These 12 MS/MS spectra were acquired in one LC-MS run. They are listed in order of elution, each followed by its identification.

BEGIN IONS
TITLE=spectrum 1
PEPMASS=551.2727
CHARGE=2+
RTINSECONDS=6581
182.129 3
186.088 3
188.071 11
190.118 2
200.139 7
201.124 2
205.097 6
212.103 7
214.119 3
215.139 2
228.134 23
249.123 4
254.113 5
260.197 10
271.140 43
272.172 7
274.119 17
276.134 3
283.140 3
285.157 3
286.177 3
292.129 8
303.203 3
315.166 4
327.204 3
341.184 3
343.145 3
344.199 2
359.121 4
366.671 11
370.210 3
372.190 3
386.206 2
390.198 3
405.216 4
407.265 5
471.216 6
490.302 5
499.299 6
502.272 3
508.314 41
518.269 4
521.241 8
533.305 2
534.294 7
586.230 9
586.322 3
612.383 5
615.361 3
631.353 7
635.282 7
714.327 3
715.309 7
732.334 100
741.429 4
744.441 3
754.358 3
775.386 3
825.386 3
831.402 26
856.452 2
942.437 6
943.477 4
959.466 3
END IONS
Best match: [+43.0058]-VQVPNMQDK
Estimated confidence: firm
PTMs: carbamylation on the N-terminus; Protein: Splicing factor 3A subunit 1 (SF3A1, Q15459); Species: Homo sapiens; Residues the ladder does not order: Q7-K9
Fragment matches:
y(3) +QDK	390.198
y(4) +M	521.241
y(5) +N	635.282
y(6) +P	732.334
y(6) 2+	366.671
y(7) +V	831.402
y(8) +Q	959.466
b(2) +[+43.0058]-VQ	271.140
b(3) +V	370.210
y(3)-H2O	372.190
y(6)-H2O	714.327
y(6)-NH3	715.309
y(8)-NH3	942.437
b(2)-NH3	254.113
int(QV-CO)	200.139
int(PN)	212.103
int(QV)	228.134
int(PNM)	343.145
int(PNMQD)	586.230

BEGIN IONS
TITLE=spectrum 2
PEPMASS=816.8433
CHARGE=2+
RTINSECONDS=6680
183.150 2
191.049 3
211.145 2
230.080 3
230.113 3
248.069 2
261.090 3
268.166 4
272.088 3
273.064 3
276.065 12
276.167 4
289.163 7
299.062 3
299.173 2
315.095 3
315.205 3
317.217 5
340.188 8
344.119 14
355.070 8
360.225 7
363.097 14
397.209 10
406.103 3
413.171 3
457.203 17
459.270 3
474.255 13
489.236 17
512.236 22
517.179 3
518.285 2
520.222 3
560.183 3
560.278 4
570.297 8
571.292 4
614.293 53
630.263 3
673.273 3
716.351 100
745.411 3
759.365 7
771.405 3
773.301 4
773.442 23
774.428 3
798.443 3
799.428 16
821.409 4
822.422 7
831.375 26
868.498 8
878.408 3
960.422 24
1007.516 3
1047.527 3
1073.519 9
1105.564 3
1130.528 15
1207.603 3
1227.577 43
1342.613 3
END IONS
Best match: [+43.0058]-SC[+57.0215]DPGLEDPC[+57.0215]GLNR
Estimated confidence: firm
PTMs: carbamylation on the N-terminus, carbamidomethylation on C2 and carbamidomethylation on C10; Protein: Exportin-5 (XPO5, Q9HAV4); Species: Homo sapiens; Residues the ladder does not order: S1-C2, P9-C10, G11-L12, N13-R14
Fragment matches:
y(2) +NR	289.163
y(4) +GL	459.270
y(6) +PC[+57.0215]	716.351
y(7) +D	831.375
y(8) +E	960.422
y(9) +L	1073.519
y(10) +G	1130.528
y(11) +P	1227.577
y(11) 2+	614.293
y(12) +D	1342.613
b(3) +[+43.0058]-SC[+57.0215]D	406.103
b(5) +PG	560.183
b(6) +L	673.273
b(2)-H2O	273.064
int(C[+57.0215]D-CO)	248.069
int(PGL)	268.166
int(C[+57.0215]D)	276.065
int(PGLE)	397.209
int(PGLED)	512.236

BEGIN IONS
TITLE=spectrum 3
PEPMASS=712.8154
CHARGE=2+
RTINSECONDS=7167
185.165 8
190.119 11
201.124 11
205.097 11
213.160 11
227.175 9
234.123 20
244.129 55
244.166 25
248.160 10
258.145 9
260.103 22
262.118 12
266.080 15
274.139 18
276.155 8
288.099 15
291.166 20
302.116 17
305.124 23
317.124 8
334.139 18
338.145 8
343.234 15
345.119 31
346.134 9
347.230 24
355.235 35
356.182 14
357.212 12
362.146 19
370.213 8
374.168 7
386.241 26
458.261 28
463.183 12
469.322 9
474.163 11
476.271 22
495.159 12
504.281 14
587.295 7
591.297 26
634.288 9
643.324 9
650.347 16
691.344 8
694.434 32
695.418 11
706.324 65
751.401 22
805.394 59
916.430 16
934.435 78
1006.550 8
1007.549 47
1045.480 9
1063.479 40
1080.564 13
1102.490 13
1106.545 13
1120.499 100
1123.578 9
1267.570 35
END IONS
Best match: [+43.0058]-NFGEEVDDESLK
Estimated confidence: firm
PTMs: carbamylation on the N-terminus; Protein: Polyadenylate-binding protein 4 (PABPC4, Q13310); Species: Homo sapiens; Residues the ladder does not order: S10-K12
Fragment matches:
y(3) +SLK	347.230
y(4) +E	476.271
y(5) +D	591.297
y(6) +D	706.324
y(7) +V	805.394
y(8) +E	934.435
y(9) +E	1063.479
y(10) +G	1120.499
y(11) +F	1267.570
y(11) 2+	634.288
b(2) +[+43.0058]-NF	305.124
b(3) +G	362.146
y(4)-H2O	458.261
y(8)-H2O	916.430
y(10)-H2O	1102.490
b(2)-NH3	288.099
b(3)-NH3	345.119
b(4)-NH3	474.163
int(SL)	201.124
int(FG)	205.097
int(FGE)	334.139
int(FGEE)	463.183

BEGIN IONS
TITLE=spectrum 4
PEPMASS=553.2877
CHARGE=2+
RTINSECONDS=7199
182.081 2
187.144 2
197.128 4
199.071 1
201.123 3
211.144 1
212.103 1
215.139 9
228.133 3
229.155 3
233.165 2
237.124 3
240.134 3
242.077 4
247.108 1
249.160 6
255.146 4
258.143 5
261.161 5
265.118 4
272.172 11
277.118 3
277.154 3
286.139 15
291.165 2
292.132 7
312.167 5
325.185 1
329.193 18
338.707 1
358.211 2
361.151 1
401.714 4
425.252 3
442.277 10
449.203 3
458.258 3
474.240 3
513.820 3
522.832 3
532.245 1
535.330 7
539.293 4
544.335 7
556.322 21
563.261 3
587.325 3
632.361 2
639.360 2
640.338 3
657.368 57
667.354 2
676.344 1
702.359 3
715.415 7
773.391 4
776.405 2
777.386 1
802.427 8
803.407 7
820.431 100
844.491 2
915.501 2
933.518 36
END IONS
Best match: [+43.0058]-EIYTNLGPR
Estimated confidence: firm
PTMs: carbamylation on the N-terminus; Residues the ladder does not order: P8-R9
Fragment matches:
y(2) +PR	272.172
y(3) +G	329.193
y(4) +L	442.277
y(5) +N	556.322
y(6) +T	657.368
y(7) +Y	820.431
y(8) +I	933.518
b(2) +[+43.0058]-EI	286.139
b(3) +Y	449.203
y(2)-NH3	255.146
y(3)-NH3	312.167
y(4)-NH3	425.252
y(5)-NH3	539.293
y(6)-H2O	639.360
y(6)-NH3	640.338
y(7)-H2O	802.427
y(7)-NH3	803.407
y(7)-H2O 2+	401.714
y(8)-H2O	915.501
y(8)-H2O 2+	458.258
b(4)-H2O	532.245
a(2)	258.143
int(NL)	228.133
int(YT-CO)	237.124
int(YT-H2O)	247.108
int(IY-CO)	249.160
int(YT)	265.118
int(IY)	277.154

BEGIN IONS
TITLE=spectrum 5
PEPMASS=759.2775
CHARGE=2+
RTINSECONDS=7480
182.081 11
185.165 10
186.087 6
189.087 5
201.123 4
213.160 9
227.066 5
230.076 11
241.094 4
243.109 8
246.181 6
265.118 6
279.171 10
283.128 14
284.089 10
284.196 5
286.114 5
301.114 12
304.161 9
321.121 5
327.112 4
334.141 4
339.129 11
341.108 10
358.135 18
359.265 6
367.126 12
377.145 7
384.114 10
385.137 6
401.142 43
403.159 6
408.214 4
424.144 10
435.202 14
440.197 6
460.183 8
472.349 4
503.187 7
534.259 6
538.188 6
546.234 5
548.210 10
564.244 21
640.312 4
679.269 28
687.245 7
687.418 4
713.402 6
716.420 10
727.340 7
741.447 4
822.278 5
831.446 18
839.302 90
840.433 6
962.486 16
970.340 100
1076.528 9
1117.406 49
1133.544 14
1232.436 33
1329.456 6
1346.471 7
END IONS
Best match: [+43.0058]-GANDFMC[+57.0215]DEMER
Estimated confidence: firm
PTMs: carbamylation on the N-terminus and carbamidomethylation on C7; Protein: T-complex protein 1 subunit alpha (TCP1, P17987); Species: Homo sapiens; Residues the ladder does not order: G1-A2, E11-R12
Fragment matches:
y(2) +ER	304.161
y(3) +M	435.202
y(4) +E	564.244
y(5) +D	679.269
y(6) +C[+57.0215]	839.302
y(7) +M	970.340
y(8) +F	1117.406
y(9) +D	1232.436
y(10) +N	1346.471
b(3) +[+43.0058]-GAN	286.114
b(4) +D	401.142
b(5) +F	548.210
y(4)-H2O	546.234
y(6)-NH3	822.278
y(10)-NH3	1329.456
b(4)-NH3	384.114
int(AN)	186.087
int(ND)	230.076
int(AND)	301.114
int(NDF)	377.145

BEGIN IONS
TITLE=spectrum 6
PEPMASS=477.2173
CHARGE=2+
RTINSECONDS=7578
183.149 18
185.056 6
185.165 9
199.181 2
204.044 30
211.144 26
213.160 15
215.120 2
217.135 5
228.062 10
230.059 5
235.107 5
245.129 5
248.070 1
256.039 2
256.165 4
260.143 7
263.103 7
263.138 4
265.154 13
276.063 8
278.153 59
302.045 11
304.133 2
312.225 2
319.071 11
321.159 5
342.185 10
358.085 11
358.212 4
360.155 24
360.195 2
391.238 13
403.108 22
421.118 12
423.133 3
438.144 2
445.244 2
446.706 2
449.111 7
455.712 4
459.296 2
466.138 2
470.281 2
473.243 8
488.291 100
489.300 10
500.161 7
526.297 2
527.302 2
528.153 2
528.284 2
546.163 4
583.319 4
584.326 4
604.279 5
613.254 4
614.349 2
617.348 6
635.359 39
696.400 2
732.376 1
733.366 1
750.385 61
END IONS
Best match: [+43.0058]-C[+57.0215]DFPIMK
Estimated confidence: firm
PTMs: carbamylation on the N-terminus and carbamidomethylation on C1; Protein: Lactoylglutathione lyase (GLO1, Q04760); Species: Homo sapiens; Residues the ladder does not order: M6-K7
Fragment matches:
y(2) +MK	278.153
y(3) +I	391.238
y(4) +P	488.291
y(5) +F	635.359
y(6) +D	750.385
b(1) +[+43.0058]-C[+57.0215]	204.044
b(2) +D	319.071
b(3) +F	466.138
y(2)-H2O	260.143
y(4)-H2O	470.281
y(6)-H2O	732.376
y(6)-NH3	733.366
a(3)	438.144
int(PI-CO)	183.149
int(PI)	211.144
int(FP-CO)	217.135
int(DF-CO)	235.107
int(FP)	245.129
int(DF)	263.103
int(PIM)	342.185
int(FPI)	358.212
int(DFP)	360.155
int(DFPI)	473.243

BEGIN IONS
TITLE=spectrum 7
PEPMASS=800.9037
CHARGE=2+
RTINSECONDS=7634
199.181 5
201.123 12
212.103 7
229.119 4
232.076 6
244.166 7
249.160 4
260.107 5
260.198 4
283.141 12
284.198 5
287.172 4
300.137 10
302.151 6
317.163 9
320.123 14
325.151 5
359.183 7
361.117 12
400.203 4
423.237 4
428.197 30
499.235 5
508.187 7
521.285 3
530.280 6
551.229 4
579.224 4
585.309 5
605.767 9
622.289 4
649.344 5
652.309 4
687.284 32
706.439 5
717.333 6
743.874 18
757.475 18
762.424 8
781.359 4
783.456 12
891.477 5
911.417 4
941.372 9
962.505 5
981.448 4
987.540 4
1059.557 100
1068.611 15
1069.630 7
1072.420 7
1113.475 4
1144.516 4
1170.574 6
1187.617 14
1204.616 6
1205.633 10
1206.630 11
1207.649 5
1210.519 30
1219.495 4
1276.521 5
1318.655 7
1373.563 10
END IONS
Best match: [+43.0058]-APAMQPAEIQFAQR
Estimated confidence: firm
PTMs: carbamylation on the N-terminus; Protein: Ribosomal RNA processing protein 1 homolog B (RRP1B, Q14684); Species: Homo sapiens; Residues the ladder does not order: F11-R14
Fragment matches:
y(4)	521.285
y(5) +Q	649.344
y(6) +I	762.424
y(7) +E	891.477
y(8) +A	962.505
y(9) +P	1059.557
y(9) 2+	530.280
y(10) +Q	1187.617
y(11) +M	1318.655
y(13) 2+ +PA	743.874
b(2) +[+43.0058]-AP	212.103
b(3) +A	283.141
y(10)-NH3	1170.574
y(10)-H2O 2+	585.309
int(PAM)	300.137
int(PAMQ)	428.197

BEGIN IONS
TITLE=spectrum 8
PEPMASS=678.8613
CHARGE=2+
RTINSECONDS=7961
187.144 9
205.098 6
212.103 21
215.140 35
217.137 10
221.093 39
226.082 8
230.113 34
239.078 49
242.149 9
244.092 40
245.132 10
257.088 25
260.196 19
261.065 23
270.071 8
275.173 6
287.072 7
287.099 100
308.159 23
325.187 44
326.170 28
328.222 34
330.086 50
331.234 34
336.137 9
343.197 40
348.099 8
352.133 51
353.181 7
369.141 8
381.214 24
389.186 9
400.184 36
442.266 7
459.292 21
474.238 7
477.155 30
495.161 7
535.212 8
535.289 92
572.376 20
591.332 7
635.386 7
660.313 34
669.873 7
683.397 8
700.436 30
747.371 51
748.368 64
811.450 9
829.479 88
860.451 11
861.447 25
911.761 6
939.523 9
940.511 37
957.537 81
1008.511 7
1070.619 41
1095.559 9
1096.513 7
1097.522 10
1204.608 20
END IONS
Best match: [+43.0058]-DQLQEQLQALK
Estimated confidence: firm
PTMs: carbamylation on the N-terminus; Protein: Nuclear mitotic apparatus protein 1 (NUMA1, Q14980); Species: Homo sapiens; Residues the ladder does not order: D1-Q2, L10-K11
Fragment matches:
y(2) +LK	260.196
y(3) +A	331.234
y(4) +Q	459.292
y(5) +L	572.376
y(6) +Q	700.436
y(7) +E	829.479
y(8) +Q	957.537
y(9) +L	1070.619
b(2) +[+43.0058]-DQ	287.099
b(3) +L	400.184
b(9)	1097.522
y(4)-NH3	442.266
y(8)-H2O	939.523
y(8)-NH3	940.511
y(10)-NH3 2+	591.332
b(2)-NH3	270.071

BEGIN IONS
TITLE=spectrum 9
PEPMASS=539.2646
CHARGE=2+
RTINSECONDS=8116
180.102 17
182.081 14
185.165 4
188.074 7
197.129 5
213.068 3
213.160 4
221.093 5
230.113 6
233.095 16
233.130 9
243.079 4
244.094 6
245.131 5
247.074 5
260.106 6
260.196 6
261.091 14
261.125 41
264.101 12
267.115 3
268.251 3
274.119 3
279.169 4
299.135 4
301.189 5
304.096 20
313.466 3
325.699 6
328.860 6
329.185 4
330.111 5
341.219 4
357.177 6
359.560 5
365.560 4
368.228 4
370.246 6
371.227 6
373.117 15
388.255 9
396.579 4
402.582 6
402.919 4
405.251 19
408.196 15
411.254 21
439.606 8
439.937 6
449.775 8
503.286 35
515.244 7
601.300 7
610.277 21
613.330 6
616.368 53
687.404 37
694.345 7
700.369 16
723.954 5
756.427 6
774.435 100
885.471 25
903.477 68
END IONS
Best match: [+43.0058]-MESALDQLK
Estimated confidence: firm
PTMs: carbamylation on the N-terminus; Protein: Transaldolase (TALDO1, P37837); Species: Homo sapiens; Residues the ladder does not order: L8-K9
Fragment matches:
y(2) +LK	260.196
y(3) +Q	388.255
y(4) +D	503.286
y(5) +L	616.368
y(6) +A	687.404
y(7) +S	774.435
y(8) +E	903.477
b(2) +[+43.0058]-ME	304.096
y(3)-H2O	370.246
y(3)-NH3	371.227
y(7)-H2O	756.427
y(8)-H2O	885.471
b(3)-H2O	373.117
int(DQ)	244.094
int(LDQ)	357.177

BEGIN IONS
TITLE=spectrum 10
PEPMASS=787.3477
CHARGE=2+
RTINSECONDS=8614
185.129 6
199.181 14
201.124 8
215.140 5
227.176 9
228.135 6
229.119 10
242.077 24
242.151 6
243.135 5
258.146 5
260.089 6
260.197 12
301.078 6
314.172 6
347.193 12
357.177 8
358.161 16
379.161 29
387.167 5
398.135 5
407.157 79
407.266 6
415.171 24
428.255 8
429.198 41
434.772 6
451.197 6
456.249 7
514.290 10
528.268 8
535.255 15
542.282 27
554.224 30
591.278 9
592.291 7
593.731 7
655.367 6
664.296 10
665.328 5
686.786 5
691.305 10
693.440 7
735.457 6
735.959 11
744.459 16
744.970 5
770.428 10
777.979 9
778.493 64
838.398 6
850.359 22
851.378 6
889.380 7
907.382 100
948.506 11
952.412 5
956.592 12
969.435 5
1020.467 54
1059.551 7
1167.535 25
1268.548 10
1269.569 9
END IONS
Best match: [+43.0058]-TDFFIGGEEGMAEK
Estimated confidence: firm
PTMs: carbamylation on the N-terminus; Protein: Nuclear migration protein nudC (NUDC, Q9Y266); Species: Homo sapiens; Residues the ladder does not order: T1-D2, G7-E8, G10-M11, A12-K14
Fragment matches:
y(3) +AEK	347.193
y(5) +GM	535.255
y(6) +E	664.296
y(8) +GE	850.359
y(9) +G	907.382
y(10) +I	1020.467
y(11) +F	1167.535
b(2) +[+43.0058]-TD	260.089
b(3) +F	407.157
b(4) +F	554.224
y(2)-H2O	258.146
y(9)-H2O	889.380
b(2)-H2O	242.077
a(3)	379.161
int(IGG)	228.135
int(IGGE)	357.177

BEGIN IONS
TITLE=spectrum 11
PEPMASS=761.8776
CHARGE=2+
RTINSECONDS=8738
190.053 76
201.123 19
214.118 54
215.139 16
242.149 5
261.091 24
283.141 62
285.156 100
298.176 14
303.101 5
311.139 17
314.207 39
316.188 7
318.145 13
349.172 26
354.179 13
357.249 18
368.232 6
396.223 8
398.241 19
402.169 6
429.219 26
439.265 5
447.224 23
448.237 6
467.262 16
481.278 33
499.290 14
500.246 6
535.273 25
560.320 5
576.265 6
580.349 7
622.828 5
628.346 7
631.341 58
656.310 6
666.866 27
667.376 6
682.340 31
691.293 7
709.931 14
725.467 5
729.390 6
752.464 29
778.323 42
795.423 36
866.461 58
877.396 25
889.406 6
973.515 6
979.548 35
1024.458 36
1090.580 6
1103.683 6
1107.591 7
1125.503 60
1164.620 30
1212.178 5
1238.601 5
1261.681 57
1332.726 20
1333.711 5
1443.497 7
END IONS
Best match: [+43.0058]-M[+15.9949]APGQLALFSVSDK
Estimated confidence: good
PTMs: carbamylation on the N-terminus and oxidation on M1; Protein: Bifunctional purine biosynthesis protein ATIC (ATIC, P31939); Species: Homo sapiens; Residues the ladder does not order: S12-K14
Fragment matches:
y(3) +SDK	349.172
y(4) +V	448.237
y(5) +S	535.273
y(6) +F	682.340
y(7) +L	795.423
y(8) +A	866.461
y(9) +L	979.548
y(10) +Q	1107.591
y(11) +G	1164.620
y(12) +P	1261.681
y(12) 2+	631.341
y(13) +A	1332.726
y(13) 2+	666.866
y(9)-H2O 2+	481.278
y(10)-NH3	1090.580
y(12)-NH3 2+	622.828
int(PGQ)	283.141
int(APGQ)	354.179
int(PGQL)	396.223
int(PGQLA)	467.262
int(PGQLAL)	580.349

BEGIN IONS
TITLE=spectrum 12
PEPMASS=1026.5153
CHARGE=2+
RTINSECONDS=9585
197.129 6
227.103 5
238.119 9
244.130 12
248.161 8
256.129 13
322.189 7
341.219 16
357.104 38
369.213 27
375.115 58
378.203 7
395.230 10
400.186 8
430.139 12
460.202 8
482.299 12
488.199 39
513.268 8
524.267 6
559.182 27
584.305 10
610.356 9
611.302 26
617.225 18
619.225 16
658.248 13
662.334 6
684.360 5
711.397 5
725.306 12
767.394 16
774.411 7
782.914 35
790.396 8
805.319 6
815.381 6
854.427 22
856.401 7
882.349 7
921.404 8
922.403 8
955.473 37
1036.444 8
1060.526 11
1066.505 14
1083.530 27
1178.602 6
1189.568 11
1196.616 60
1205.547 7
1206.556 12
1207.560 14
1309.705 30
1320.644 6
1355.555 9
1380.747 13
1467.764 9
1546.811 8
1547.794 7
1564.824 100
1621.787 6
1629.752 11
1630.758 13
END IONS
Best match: [+43.0058]-ESDLPSAILQTSGVSEFTK
Estimated confidence: firm
PTMs: carbamylation on the N-terminus; Protein: Cell division cycle 5-like protein (CDC5L, Q99459); Species: Homo sapiens; Residues the ladder does not order: E1-D3, G13-V14, T18-K19
Fragment matches:
y(2) +TK	248.161
y(3) +F	395.230
y(4) +E	524.267
y(5) +S	611.302
y(7) +GV	767.394
y(8) +S	854.427
y(9) +T	955.473
y(10) +Q	1083.530
y(11) +L	1196.616
y(12) +I	1309.705
y(13) +A	1380.747
y(14) +S	1467.764
y(15) +P	1564.824
y(15) 2+	782.914
b(3) +[+43.0058]-ESD	375.115
b(4) +L	488.199
b(8)	856.401
y(3)-NH3	378.203
y(10)-NH3	1066.505
y(11)-H2O	1178.602
y(15)-H2O	1546.811
y(15)-NH3	1547.794
b(3)-H2O	357.104
b(7)-H2O	725.306
a(4)	460.202
int(PSA-H2O)	238.119
int(SGV)	244.130
int(PSA)	256.129
int(LPSA)	369.213
int(PSAIL)	482.299
int(PSAILQ)	610.356

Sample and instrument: Origin (species): Homo sapiens. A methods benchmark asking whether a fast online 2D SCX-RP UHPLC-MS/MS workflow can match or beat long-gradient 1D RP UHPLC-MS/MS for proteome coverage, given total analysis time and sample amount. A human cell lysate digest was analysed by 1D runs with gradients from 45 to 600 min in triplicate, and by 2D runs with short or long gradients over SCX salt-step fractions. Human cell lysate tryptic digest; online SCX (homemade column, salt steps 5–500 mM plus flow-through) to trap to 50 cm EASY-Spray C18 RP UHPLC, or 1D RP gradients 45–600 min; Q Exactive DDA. Sample details: run type: fraction series; material: cell lysate tryptic digest; method: 2D SCX-RP UHPLC-MS/MS, long gradients; fraction: SCX flow-through. Cleaved with trypsin. How were the ions fragmented? By HCD.